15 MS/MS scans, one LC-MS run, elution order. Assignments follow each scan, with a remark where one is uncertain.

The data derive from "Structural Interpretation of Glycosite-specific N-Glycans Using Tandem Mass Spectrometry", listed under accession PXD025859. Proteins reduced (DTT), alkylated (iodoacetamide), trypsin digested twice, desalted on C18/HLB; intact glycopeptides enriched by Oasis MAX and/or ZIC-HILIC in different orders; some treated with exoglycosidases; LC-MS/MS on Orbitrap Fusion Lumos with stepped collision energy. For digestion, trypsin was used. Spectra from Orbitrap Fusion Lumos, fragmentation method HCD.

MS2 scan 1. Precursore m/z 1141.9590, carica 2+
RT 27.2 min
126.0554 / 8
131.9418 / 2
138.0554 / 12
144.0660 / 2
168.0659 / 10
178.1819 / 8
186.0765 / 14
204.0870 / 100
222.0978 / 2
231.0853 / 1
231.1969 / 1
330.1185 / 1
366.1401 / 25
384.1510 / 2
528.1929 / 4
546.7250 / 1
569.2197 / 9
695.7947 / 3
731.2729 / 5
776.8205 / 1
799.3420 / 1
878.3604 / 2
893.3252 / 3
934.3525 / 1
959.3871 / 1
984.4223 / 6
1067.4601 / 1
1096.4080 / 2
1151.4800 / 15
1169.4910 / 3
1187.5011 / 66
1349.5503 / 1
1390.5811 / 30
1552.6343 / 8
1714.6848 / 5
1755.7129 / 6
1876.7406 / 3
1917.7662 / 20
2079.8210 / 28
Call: unassigned

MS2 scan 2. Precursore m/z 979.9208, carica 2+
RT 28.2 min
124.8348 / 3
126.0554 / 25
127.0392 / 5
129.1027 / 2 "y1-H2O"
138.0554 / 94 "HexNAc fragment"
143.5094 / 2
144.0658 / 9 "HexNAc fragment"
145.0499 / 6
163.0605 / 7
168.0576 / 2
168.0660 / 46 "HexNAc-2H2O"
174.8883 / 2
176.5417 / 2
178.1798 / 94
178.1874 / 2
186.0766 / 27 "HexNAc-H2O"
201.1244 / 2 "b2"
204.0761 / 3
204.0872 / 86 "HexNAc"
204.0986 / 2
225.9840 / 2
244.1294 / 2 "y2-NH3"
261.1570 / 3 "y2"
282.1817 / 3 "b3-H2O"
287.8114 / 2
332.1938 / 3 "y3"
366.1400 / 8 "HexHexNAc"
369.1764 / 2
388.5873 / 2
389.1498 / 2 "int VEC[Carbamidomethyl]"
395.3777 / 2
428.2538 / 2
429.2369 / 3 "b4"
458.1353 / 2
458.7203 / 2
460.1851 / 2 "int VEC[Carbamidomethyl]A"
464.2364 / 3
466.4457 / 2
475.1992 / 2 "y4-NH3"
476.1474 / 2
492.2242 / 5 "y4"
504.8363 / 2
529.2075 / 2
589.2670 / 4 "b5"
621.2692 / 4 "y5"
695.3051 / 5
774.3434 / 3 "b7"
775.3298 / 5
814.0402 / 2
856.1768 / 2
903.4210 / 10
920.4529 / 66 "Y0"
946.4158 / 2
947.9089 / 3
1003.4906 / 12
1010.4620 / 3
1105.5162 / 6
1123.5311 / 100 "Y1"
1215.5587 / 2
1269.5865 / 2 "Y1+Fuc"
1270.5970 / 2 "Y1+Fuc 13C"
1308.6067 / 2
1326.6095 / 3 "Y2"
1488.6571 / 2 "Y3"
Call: LSVEC[Carbamidomethyl]AN[Glycan:HexNAc2Hex3Fuc1]K
Chance of being right: 0.90
Residues whose order the peaks leave open: L1-S2

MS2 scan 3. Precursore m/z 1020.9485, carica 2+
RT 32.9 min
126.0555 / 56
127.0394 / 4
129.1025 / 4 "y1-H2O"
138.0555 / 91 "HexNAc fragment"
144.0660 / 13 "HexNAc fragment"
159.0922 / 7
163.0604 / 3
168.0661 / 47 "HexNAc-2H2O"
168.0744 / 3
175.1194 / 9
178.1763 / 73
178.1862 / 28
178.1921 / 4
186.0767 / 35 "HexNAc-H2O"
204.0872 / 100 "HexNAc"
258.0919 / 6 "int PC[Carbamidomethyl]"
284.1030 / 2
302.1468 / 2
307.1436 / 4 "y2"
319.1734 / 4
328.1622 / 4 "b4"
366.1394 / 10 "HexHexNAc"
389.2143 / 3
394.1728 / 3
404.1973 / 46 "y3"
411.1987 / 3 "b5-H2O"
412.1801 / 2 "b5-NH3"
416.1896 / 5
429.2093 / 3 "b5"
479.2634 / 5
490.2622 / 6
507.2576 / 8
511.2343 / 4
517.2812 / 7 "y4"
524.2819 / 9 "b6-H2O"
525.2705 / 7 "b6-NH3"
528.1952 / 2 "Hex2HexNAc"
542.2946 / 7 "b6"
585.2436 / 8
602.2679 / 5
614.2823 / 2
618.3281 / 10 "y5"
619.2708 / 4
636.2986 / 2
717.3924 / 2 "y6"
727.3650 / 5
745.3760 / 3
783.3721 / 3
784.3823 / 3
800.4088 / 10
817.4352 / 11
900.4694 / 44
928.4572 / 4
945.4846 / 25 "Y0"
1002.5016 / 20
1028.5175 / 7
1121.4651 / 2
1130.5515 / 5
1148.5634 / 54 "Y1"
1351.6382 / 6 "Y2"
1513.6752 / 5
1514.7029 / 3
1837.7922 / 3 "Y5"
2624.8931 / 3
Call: GGN[Glycan:HexNAc3Hex3]VTLPC[Carbamidomethyl]K
Chance of being right: 0.90
Residues whose order the peaks leave open: G1-N3, C8-K9

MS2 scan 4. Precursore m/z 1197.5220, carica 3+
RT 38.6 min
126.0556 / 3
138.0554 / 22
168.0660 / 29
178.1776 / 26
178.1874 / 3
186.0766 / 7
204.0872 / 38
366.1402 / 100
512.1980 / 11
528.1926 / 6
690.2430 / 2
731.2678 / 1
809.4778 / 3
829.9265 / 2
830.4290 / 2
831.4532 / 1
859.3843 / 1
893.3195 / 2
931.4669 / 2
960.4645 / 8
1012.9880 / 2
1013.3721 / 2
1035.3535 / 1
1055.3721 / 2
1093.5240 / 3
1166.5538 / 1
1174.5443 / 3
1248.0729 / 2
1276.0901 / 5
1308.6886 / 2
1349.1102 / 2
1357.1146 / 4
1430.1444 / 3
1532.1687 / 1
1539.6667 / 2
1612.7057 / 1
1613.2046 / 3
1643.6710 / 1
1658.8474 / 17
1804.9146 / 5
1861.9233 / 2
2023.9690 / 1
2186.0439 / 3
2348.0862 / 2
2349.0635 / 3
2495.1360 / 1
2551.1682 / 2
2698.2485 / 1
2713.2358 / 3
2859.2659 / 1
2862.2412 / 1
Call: unassigned

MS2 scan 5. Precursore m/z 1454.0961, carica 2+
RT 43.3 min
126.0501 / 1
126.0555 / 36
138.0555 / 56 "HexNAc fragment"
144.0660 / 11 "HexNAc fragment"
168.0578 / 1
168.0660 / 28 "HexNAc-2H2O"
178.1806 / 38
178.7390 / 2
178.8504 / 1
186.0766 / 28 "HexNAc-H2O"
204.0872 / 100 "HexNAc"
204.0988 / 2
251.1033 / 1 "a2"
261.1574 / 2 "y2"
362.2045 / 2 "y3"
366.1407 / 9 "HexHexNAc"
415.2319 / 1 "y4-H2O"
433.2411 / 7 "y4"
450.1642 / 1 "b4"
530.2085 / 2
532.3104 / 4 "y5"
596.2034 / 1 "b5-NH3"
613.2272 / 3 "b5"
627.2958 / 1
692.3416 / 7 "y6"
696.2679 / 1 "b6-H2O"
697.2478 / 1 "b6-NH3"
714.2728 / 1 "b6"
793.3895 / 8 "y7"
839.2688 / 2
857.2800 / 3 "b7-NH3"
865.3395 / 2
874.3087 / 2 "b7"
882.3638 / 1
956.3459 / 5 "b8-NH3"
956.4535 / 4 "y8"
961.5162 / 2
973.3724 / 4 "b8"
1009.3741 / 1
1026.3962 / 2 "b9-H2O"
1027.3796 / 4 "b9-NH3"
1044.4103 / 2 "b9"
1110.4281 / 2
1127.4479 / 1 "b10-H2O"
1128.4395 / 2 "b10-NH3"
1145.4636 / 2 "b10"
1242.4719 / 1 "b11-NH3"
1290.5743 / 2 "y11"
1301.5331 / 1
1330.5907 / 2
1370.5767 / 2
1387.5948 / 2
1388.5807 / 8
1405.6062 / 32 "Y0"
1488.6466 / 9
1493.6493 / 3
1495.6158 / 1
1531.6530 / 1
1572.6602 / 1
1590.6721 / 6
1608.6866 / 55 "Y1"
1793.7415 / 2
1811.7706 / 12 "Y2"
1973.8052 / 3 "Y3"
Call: DYGNYTC[Carbamidomethyl]VATNK with an N-glycan of about 1502 Da, composition not settled
Chance of being right: 0.90

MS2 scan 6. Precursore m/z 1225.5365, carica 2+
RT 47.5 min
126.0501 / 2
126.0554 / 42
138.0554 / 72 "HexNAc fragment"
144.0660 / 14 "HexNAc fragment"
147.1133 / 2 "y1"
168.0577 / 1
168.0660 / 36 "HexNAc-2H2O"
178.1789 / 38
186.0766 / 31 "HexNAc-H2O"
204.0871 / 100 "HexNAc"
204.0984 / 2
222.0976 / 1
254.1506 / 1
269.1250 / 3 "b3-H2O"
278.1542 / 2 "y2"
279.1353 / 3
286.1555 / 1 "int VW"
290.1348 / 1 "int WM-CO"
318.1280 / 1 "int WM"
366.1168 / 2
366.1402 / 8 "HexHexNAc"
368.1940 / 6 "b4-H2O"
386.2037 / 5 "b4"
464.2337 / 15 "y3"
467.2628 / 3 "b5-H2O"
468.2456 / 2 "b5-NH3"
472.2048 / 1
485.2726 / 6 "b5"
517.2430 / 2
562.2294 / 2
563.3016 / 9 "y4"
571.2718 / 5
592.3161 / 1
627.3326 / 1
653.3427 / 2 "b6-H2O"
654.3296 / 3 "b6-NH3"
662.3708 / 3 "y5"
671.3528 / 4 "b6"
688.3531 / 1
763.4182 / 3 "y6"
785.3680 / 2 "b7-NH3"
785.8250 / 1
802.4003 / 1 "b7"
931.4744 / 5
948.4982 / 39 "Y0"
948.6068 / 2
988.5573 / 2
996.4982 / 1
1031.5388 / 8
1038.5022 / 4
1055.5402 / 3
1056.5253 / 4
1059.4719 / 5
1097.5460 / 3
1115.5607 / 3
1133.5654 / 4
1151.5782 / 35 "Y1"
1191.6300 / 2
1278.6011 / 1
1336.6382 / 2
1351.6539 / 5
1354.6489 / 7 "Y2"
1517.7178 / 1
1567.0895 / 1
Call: N[Glycan:HexNAc5Hex3]ATVVWMK
Chance of being right: 0.90
Residues whose order the peaks leave open: N1-A2

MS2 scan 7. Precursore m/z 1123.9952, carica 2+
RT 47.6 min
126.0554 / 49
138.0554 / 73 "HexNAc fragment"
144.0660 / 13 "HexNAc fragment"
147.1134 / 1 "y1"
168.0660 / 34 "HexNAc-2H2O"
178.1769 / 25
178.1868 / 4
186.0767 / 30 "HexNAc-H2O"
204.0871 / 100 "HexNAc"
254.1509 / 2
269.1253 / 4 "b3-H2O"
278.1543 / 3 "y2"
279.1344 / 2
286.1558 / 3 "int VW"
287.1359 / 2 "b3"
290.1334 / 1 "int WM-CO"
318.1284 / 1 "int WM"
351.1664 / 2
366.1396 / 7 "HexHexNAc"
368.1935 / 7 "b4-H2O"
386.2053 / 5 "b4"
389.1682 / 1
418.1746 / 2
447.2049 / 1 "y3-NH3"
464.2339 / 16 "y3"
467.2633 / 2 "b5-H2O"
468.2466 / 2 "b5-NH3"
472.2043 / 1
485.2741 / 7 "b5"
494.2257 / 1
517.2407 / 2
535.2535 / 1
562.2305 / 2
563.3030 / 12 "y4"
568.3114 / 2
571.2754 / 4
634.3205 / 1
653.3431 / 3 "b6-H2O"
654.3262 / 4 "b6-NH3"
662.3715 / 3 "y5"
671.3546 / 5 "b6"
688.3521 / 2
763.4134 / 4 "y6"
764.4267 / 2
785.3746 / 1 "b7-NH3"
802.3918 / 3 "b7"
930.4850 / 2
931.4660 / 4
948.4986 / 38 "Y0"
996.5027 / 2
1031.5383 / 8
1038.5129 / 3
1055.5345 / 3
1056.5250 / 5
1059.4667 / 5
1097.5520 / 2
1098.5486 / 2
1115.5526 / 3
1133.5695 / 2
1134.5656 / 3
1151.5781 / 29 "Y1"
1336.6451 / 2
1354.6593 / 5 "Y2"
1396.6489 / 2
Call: N[Glycan:HexNAc4Hex3]ATVVWMK
Chance of being right: 0.90
Residues whose order the peaks leave open: N1-A2

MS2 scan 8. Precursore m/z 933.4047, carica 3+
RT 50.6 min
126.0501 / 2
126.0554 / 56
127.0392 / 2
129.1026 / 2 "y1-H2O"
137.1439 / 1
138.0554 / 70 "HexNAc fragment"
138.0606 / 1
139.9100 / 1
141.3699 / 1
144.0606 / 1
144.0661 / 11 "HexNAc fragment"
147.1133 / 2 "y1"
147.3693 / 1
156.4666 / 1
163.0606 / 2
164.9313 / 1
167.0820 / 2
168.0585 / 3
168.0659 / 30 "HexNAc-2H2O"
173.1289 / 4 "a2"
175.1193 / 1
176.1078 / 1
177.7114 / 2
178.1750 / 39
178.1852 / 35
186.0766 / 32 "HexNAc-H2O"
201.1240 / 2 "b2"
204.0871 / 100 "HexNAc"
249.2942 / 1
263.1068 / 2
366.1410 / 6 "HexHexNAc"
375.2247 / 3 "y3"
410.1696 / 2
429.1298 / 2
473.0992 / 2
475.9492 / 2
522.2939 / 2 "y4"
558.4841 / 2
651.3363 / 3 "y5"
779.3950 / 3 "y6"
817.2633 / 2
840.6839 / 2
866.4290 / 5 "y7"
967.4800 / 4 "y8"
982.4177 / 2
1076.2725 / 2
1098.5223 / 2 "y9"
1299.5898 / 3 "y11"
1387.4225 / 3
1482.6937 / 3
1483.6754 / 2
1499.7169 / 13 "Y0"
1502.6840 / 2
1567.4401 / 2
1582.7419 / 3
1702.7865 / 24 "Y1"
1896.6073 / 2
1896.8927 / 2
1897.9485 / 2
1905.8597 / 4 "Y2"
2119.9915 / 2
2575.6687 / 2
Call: SISN[Glycan:HexNAc4Hex3]MTSQEFVEK
Chance of being right: 0.90
Residues whose order the peaks leave open: S1-I2, S3-N4, V11-E12

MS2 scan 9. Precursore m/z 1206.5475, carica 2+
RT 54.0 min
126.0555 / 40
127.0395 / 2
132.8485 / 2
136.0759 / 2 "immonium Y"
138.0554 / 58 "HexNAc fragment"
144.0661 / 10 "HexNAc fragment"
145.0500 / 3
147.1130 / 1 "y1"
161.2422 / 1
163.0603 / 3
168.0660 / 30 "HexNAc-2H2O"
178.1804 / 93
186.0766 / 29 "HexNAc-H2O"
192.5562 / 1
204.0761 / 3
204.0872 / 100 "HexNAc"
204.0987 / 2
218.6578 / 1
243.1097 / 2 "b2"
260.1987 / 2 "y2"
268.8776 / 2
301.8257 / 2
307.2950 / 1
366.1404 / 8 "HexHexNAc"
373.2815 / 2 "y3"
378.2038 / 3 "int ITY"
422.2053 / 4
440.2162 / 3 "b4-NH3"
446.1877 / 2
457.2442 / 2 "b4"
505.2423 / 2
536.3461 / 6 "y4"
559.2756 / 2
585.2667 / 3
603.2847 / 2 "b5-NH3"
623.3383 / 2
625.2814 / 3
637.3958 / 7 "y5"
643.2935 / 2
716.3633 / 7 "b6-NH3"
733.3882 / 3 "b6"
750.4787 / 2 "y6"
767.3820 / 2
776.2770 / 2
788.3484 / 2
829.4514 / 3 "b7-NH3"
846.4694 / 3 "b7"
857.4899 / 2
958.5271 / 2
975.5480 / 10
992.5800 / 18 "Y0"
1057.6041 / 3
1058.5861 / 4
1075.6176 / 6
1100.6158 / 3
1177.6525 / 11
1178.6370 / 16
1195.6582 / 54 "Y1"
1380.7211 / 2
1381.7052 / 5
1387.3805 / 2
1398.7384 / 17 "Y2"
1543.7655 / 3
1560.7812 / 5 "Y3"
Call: QN[Glycan:HexNAc3Hex5]ITYLLK
Chance of being right: 0.90
Residues whose order the peaks leave open: Q1-N2

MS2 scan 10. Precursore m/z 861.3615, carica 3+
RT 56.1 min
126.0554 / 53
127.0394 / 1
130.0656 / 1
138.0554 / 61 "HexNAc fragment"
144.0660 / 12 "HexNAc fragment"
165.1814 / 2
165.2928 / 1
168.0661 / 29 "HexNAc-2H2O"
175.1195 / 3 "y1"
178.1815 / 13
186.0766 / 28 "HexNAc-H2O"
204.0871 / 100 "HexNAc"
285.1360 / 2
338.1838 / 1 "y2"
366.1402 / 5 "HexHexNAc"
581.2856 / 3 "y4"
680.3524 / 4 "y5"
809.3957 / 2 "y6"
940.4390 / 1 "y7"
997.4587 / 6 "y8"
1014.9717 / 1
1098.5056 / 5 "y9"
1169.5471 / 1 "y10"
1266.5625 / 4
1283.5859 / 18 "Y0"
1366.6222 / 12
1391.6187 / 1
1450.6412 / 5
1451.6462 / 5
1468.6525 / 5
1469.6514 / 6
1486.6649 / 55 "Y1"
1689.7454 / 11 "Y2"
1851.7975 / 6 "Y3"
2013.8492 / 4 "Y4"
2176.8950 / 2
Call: N[Glycan:HexNAc4Hex3]ATGMEVGWYR
Chance of being right: 0.90
Residues whose order the peaks leave open: G8-W9

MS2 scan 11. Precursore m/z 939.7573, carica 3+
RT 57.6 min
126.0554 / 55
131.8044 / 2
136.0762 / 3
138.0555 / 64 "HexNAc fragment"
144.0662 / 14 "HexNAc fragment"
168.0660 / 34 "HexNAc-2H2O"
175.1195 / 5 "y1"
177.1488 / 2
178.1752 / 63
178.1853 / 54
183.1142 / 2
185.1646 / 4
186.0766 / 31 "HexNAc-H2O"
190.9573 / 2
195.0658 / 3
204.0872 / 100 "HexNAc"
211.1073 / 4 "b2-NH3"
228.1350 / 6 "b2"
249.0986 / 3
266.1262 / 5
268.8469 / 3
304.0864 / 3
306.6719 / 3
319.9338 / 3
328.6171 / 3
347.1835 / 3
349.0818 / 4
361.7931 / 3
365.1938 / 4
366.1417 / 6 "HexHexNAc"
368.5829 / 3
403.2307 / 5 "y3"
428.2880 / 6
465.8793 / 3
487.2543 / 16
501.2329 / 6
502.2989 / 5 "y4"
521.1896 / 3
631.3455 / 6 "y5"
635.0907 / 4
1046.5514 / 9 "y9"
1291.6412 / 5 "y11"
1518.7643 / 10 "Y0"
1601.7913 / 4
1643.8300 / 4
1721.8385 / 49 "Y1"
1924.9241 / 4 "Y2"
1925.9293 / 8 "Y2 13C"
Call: VQNMSQSIEVLDR, glycosylated (about 1298 Da of glycan, composition uncertain)
Chance of being right: 0.90

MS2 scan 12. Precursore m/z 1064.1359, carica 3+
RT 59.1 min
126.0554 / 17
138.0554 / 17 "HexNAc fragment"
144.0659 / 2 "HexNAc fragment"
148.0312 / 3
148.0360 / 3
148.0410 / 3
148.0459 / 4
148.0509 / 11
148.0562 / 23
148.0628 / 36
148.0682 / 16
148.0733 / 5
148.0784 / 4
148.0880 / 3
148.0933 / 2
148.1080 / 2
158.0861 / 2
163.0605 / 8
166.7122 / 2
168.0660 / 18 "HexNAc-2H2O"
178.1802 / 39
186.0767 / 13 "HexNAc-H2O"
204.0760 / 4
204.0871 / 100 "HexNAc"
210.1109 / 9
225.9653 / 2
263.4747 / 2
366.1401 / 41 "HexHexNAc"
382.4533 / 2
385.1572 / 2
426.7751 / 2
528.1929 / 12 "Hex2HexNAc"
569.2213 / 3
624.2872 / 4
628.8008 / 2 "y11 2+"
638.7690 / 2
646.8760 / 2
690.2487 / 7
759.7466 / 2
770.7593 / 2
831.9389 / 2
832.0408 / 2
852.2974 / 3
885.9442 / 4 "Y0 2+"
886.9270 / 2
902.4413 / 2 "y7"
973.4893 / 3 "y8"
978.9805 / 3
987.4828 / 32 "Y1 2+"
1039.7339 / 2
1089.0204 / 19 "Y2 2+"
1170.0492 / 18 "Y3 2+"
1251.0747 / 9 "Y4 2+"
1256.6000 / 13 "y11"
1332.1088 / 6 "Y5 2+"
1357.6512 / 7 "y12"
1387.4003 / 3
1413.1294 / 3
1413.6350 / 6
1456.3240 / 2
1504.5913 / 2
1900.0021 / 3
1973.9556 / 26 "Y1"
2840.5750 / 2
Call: ISN[Glycan:HexNAc3Hex5]VTPADAGIYYC[Carbamidomethyl]VK
Chance of being right: 0.90
Residues whose order the peaks leave open: I1-V4, P6-D8, G10-K16

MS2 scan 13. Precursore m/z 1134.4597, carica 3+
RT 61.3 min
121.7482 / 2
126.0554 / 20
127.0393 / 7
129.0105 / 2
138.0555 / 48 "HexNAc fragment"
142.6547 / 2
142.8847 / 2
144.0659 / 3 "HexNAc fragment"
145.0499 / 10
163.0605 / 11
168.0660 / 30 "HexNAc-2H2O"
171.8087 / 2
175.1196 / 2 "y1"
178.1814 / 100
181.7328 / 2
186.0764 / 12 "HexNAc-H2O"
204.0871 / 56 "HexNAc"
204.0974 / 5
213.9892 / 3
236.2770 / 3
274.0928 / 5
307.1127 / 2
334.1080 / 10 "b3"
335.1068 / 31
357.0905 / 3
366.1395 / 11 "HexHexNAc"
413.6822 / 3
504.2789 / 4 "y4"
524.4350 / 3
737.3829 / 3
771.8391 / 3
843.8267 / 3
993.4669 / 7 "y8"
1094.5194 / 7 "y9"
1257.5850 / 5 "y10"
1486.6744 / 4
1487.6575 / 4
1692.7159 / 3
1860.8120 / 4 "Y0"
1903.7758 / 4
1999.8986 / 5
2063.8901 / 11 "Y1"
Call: DAM[Oxidation]VGNYTC[Carbamidomethyl]EVTELSR carrying about 1541 Da of N-glycan of unsettled composition
Chance of being right: 0.90

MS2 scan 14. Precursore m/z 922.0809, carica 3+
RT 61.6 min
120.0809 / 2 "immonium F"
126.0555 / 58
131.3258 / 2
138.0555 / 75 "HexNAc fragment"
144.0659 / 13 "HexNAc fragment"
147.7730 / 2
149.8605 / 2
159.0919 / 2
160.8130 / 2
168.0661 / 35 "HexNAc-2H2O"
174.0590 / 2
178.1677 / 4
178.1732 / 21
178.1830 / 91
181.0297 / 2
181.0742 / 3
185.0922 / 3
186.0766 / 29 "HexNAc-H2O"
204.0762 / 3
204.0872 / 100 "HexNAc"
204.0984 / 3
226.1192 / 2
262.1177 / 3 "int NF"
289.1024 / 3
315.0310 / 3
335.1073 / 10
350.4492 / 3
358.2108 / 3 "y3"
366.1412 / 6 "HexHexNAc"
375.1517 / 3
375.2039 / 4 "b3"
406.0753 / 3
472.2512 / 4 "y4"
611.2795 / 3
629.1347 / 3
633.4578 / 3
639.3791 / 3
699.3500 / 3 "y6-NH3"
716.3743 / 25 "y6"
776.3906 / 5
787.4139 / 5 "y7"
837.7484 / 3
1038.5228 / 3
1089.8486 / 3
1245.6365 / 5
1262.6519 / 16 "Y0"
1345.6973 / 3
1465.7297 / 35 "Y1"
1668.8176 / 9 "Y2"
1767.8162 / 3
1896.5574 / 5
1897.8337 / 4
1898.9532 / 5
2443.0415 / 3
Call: INFTAPFNPNK with an N-glycan of about 1502 Da, composition not settled
Chance of being right: 0.90

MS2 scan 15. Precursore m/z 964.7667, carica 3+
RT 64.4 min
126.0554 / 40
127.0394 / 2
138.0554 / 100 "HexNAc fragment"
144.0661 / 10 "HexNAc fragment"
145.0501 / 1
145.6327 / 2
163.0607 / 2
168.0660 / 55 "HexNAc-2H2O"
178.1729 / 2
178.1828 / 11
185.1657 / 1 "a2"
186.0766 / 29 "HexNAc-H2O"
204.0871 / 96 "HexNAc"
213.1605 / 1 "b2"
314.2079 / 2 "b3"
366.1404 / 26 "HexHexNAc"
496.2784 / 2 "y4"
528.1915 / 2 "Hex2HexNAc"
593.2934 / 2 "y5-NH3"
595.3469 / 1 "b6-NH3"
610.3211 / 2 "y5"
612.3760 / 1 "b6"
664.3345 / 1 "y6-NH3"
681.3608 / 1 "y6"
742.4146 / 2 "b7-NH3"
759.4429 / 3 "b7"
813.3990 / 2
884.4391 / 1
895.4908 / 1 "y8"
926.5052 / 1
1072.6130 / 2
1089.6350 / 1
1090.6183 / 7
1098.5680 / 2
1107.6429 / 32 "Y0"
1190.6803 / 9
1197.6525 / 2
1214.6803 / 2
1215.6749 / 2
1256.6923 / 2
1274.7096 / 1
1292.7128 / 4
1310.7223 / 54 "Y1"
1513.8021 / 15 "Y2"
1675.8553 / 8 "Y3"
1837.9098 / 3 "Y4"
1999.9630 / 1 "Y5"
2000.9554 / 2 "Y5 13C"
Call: VLTLAN[Glycan:HexNAc4Hex6]FTTK
Chance of being right: 0.90
Residues whose order the peaks leave open: V1-L2, T8-K10